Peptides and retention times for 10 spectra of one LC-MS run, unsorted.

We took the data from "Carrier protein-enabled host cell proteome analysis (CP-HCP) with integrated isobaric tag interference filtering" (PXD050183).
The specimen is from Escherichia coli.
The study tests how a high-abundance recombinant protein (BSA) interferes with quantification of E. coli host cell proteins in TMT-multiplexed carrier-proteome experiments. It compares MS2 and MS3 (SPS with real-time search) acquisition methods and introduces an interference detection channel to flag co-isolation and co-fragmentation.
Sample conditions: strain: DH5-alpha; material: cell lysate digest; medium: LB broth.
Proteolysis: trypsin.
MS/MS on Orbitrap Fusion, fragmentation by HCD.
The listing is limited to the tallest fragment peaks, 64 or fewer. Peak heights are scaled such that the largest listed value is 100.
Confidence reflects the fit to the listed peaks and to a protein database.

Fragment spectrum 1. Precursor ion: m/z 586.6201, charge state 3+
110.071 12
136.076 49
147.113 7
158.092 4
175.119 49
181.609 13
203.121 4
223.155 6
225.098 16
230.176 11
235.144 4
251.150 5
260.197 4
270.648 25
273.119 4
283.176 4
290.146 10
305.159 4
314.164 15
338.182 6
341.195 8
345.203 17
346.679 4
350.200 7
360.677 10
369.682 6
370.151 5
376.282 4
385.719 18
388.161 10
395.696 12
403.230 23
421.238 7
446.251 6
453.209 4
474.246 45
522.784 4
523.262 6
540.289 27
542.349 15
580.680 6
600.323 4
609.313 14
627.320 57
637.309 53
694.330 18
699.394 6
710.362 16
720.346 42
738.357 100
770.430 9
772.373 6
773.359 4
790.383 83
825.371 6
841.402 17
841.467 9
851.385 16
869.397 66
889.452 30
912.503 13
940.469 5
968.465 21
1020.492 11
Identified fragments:
y1 +R 175.119
y2 +D 290.146
y3 +I 403.230
y4 +H 540.289
y4^2 270.648
y5 +S 627.320
y5^2 314.164
y6 +Y 790.383
y6^2 395.696
y7 +V 889.452
y8 +M 1020.492
b3 +[TMT6plex]-DEY 637.309
b4 +T 738.357
b5 +M 869.397
b6 +V 968.465
y1-NH3 158.092
y2-NH3 273.119
y4-NH3 523.262
y5-H2O^2 305.159
y6-H2O 772.373
y6-NH3 773.359
b4-H2O 720.346
b5-H2O 851.385
a3 609.313
a5 841.402
a6 940.469
internal HI-CO 223.155
internal SH 225.098
internal HI 251.150
internal SHI 338.182
internal YSH-H2O 370.151
internal YSH 388.161
internal SHID 453.209
immonium H 110.071
immonium Y 136.076
Call: [TMT6plex]-DEYTMVYSHIDR - high
tR = 12.5 min

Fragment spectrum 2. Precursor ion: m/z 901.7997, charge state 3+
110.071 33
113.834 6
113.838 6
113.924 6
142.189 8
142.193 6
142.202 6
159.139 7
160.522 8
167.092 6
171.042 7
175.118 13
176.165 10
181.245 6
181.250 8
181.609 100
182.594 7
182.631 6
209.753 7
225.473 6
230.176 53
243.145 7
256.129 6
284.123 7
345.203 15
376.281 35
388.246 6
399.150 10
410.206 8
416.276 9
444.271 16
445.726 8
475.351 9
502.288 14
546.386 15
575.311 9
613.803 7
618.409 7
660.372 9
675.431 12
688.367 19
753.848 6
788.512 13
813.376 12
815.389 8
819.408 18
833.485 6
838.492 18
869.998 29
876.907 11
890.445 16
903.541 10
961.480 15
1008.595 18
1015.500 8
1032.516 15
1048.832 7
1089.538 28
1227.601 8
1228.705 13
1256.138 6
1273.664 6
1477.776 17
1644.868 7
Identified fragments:
y1 +K[TMT6plex] 376.281
y2 +V 475.351
y3 +A 546.386
y4 +E 675.431
y5 +Y 838.492
y7 +GL 1008.595
y12 1477.776
b2 +[TMT6plex]-SA 388.246
b3 +N 502.288
b4 +W 688.367
b5 +M 819.408
b6 +A 890.445
b7 +A 961.480
b8 +A 1032.516
b9 +G 1089.538
b10^2 +H 613.803
b16^2 876.907
b8-NH3 1015.500
a4 660.372
internal PGE 284.123
immonium H 110.071
Call: [TMT6plex]-SANWMAAAGHPGEDAGLYEAVK[TMT6plex] - high
tR = 58.6 min

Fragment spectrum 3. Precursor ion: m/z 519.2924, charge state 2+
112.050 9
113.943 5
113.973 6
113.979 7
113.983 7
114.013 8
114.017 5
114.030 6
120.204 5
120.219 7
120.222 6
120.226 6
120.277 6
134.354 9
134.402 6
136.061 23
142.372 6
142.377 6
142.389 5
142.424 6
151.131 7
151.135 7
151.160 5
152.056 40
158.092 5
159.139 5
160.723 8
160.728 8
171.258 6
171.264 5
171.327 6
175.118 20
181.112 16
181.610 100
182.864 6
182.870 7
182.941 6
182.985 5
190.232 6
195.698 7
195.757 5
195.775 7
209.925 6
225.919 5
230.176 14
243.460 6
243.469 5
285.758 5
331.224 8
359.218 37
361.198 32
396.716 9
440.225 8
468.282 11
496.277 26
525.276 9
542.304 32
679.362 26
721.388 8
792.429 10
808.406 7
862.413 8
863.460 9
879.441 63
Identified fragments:
y1 +R 175.118
y6 542.304
y7 +H 679.362
b1 +[TMT6plex]-E 359.218
b2 +H 496.277
b5 +PGA 721.388
b5^2 361.198
b6 +A 792.429
b6^2 396.716
b7 +A 863.460
y1-NH3 158.092
y6-NH3 525.276
a1 331.224
a2 468.282
Call: [TMT6plex]-EHPGAAAR - fairly high
tR = 3.6 min

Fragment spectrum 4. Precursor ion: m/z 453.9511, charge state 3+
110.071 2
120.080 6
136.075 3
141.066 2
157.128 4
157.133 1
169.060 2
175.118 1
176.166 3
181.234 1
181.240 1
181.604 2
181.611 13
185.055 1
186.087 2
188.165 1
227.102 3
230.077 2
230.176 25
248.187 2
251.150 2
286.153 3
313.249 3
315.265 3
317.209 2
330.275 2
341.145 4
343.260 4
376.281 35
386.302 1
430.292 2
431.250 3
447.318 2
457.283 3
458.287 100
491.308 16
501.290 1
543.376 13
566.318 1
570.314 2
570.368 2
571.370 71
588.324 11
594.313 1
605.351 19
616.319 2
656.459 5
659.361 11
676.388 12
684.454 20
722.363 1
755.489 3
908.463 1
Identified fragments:
y1 +K[TMT6plex] 376.281
y2 +D 491.308
y3 +N 605.351
y4 +A 676.388
b1 +[TMT6plex]-L 343.260
b2 +D 458.287
b3 +L 571.370
b4 +I 684.454
b5 +A 755.489
y3-NH3 588.324
y4-NH3 659.361
a1 315.265
a2 430.292
a3 543.376
a4 656.459
internal AN 186.087
internal ND 230.077
Call: [TMT6plex]-LDLIANDK[TMT6plex] - high
tR = 39.6 min

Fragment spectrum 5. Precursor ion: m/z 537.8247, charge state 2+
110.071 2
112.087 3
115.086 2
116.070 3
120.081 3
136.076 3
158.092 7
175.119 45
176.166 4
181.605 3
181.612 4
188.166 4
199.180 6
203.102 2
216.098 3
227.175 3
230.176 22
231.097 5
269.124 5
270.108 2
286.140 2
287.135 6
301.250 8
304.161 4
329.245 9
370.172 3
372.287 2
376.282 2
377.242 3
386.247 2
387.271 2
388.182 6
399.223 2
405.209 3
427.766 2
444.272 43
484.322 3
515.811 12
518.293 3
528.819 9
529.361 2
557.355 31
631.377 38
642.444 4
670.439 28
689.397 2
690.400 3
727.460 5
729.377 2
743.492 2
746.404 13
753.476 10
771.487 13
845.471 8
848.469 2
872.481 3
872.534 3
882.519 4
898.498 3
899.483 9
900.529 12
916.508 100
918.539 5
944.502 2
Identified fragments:
y1 +R 175.119
y2 +E 304.161
y3 +T 405.209
y4 +L 518.293
y5 +L 631.377
y6 +D 746.404
b1 +[TMT6plex]-V 329.245
b2 +D 444.272
b3 +L 557.355
b4 +L 670.439
b5 +T 771.487
b6 +E 900.529
y1-NH3 158.092
y2-NH3 287.135
y3-NH3 388.182
y6-NH3 729.377
b5-H2O 753.476
b6-H2O 882.519
a3 529.361
a4 642.444
a5 743.492
a6 872.534
parent-H2O^2 528.819
internal LL-CO 199.180
internal TE-CO 203.102
internal LL 227.175
internal TE 231.097
immonium R-NH3 112.087
Call: [TMT6plex]-VDLLTER - high
tR = 19.0 min

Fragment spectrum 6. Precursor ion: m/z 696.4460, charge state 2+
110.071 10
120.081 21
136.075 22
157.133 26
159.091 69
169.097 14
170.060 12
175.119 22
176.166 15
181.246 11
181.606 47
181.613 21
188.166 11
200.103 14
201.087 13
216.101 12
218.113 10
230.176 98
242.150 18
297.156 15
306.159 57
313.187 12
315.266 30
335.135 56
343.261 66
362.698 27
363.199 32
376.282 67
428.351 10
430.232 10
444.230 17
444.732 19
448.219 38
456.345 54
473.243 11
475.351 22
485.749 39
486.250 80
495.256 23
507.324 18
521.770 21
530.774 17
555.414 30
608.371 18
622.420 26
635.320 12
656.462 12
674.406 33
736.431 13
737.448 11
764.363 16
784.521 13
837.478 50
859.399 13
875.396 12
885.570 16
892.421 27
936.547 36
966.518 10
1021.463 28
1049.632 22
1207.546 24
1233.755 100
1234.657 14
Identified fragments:
y1 +K[TMT6plex] 376.282
y2 +M 507.324
y3 +T 608.371
y4 +Q 736.431
y5 +T 837.478
y6 +V 936.547
y7 +I 1049.632
b1 +[TMT6plex]-L 343.261
b2 +I 456.345
b3 +V 555.414
b4 +T 656.462
b5 +Q 784.521
b6 +T 885.570
a1 315.266
a2 428.351
internal VTQT 430.232
Call: [TMT6plex]-LIVTQTMK[TMT6plex] - high
tR = 29.2 min

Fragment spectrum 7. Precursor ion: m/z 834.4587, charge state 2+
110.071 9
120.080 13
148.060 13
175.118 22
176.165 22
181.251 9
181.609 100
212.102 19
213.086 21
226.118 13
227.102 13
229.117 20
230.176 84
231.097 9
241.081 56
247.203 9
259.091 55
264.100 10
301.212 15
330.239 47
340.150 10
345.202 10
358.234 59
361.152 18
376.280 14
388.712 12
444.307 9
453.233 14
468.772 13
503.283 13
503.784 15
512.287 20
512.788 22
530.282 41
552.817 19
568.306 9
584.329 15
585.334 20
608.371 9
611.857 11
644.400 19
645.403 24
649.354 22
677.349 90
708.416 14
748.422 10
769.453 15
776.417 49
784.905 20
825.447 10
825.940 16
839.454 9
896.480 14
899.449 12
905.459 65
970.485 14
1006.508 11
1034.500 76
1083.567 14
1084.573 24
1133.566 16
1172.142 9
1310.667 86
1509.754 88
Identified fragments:
y1 +R 175.118
y5 585.334
y7 +AL 769.453
y9 +WE 1084.573
y11 +PE 1310.667
b1 +[TMT6plex]-Q 358.234
b3 +PE 584.329
b5 +WE 899.449
b6 +A 970.485
b7 +L 1083.567
y5-NH3 568.306
a1 330.239
parent-H2O^2 825.447
parent-NH3^2 825.940
Call: [TMT6plex]-QPEWEALPAIER - high
tR = 46.4 min

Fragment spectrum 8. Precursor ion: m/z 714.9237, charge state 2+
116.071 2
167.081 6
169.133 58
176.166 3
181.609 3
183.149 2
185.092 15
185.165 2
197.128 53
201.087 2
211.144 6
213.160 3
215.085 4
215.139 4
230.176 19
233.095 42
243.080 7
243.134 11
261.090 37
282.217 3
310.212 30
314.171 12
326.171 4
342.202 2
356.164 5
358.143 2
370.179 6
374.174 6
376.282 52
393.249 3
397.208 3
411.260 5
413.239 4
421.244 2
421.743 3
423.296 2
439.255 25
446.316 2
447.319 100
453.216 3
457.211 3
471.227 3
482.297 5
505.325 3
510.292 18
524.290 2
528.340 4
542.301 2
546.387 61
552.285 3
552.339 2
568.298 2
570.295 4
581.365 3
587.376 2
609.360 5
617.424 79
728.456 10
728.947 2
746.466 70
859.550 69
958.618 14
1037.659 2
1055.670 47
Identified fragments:
y1 +K[TMT6plex] 376.282
y2 +A 447.319
y3 +V 546.387
y4 +A 617.424
y5 +E 746.466
y6 +L 859.550
y7 +V 958.618
y8 +P 1055.670
y8^2 528.340
b2 +EM 261.090
b3 +L 374.174
b4 +P 471.227
b5 +V 570.295
y5-H2O 728.456
y8-H2O 1037.659
b2-H2O 243.080
b3-H2O 356.164
b4-H2O 453.216
b5-H2O 552.285
a2 233.095
a5 542.301
internal PV-CO 169.133
internal LP-CO 183.149
internal VL-CO 185.165
internal PV 197.128
internal EA 201.087
internal LP 211.144
internal VL 213.160
internal LE-CO 215.139
internal LE 243.134
internal LPV 310.212
internal LEA 314.171
internal VLE 342.202
internal VLEA 413.239
internal LPVL 423.296
internal PVLE 439.255
internal PVLEA 510.292
internal PVLEAV 609.360
Call: EMLPVLEAVAK[TMT6plex] - high
tR = 85.7 min

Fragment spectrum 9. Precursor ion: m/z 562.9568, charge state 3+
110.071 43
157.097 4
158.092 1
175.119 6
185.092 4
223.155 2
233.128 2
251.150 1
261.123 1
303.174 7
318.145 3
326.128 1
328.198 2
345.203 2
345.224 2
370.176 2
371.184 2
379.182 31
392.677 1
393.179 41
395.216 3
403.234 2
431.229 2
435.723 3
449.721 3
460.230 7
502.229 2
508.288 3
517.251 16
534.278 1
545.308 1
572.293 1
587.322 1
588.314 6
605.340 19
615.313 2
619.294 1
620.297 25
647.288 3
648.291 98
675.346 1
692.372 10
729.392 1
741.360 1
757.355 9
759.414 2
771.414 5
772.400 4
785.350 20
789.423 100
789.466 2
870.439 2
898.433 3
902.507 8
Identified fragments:
y1 +R 175.119
y3 +GI 345.224
y4 +Y 508.288
y5 +P 605.340
y5^2 303.174
y6 +S 692.372
y7 +P 789.423
y7^2 395.216
y8 +L 902.507
b2 +[TMT6plex]-DD 460.230
b3 +G 517.251
b4 +M 648.291
b5 +H 785.350
b5^2 393.179
b6 +L 898.433
b6^2 449.721
y1-NH3 158.092
y3-NH3 328.198
y5-NH3 588.314
y6-NH3 675.346
y7-H2O 771.414
y7-NH3 772.400
a6 870.439
internal PS-CO 157.097
internal PS 185.092
internal HL-CO 223.155
internal PY-CO 233.128
internal HL 251.150
internal PY 261.123
internal PYG 318.145
internal GMH 326.128
internal PYGI 431.229
internal PSPYG 502.229
internal PSPYGI 615.313
immonium H 110.071
Call: [TMT6plex]-DDGMHLPSPYGIR - high
tR = 22.2 min

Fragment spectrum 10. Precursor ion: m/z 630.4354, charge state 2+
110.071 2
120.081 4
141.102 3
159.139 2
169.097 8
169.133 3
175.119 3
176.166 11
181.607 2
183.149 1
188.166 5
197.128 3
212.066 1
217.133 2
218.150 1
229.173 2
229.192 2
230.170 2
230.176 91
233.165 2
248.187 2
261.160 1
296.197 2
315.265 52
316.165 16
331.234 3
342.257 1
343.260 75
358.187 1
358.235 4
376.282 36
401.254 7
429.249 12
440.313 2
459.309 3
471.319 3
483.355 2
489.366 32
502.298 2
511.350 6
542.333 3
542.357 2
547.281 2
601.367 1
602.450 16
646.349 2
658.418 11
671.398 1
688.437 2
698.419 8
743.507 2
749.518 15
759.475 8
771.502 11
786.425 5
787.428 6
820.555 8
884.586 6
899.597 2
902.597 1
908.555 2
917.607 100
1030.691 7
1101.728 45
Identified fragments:
y1 +K[TMT6plex] 376.282
y2 +I 489.366
y3 +I 602.450
y4 +F 749.518
y5 +A 820.555
y6 +P 917.607
y6^2 459.309
b1 +[TMT6plex]-L 343.260
b2 +P 440.313
b3 +A 511.350
b4 +F 658.418
b5 +I 771.502
b6 +I 884.586
a1 315.265
a3 483.355
a5 743.507
internal PA-CO 141.102
internal PA 169.097
internal FI-CO 233.165
internal FI 261.160
immonium F 120.081
Call: [TMT6plex]-LPAFIIK[TMT6plex] - high
tR = 86.9 min